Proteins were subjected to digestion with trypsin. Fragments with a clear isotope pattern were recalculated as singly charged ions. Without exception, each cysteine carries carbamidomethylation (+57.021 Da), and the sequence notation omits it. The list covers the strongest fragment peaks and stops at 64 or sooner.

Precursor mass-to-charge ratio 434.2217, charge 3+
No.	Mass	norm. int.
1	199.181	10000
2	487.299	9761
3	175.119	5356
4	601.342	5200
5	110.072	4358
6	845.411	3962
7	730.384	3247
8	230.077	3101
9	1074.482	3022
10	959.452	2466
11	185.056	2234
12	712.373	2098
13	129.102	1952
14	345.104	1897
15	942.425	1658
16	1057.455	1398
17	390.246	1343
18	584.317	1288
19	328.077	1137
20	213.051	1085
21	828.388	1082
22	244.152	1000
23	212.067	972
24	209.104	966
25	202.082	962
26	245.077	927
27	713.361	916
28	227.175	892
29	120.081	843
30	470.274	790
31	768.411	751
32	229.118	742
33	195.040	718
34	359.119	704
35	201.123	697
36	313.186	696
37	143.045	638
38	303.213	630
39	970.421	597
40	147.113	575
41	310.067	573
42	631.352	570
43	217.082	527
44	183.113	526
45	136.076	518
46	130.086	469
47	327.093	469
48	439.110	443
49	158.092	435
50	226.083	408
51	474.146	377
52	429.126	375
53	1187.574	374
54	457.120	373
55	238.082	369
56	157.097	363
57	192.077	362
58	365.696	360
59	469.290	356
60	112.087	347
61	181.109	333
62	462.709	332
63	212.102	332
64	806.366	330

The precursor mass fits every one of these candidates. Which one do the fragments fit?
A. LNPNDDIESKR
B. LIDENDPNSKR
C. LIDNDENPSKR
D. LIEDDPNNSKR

Option C. Compare the matched b and y ions: 4 for A, 8 for B, 13 for C and 6 for D.

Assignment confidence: near certain
Ion assignments: {"y1": 175.12, "y2": 303.21, "y3": 390.25, "y4": 487.30, "y4++": 244.15, "y5": 601.34, "y6": 730.38, "y6++": 365.70, "y7": 845.41, "y8": 959.45, "y9": 1074.48, "y10": 1187.57, "b2": 227.18, "y1-NH3": 158.09, "y4-H2O": 469.29, "y4-NH3": 470.27, "y5-NH3": 584.32, "y6-H2O": 712.37, "y6-NH3": 713.36, "y7-NH3": 828.39, "y8-NH3": 942.43, "y9-NH3": 1057.46, "a2": 199.18, "ID-CO internal": 201.12, "DN-CO internal": 202.08, "NP internal": 212.10, "DE-CO internal": 217.08, "ID internal": 229.12, "DN internal": 230.08, "DE internal": 245.08, "PSK internal": 313.19, "DND internal": 345.10, "NDE internal": 359.12, "DNDE internal": 474.15, "Imm-R-NH3": 112.09}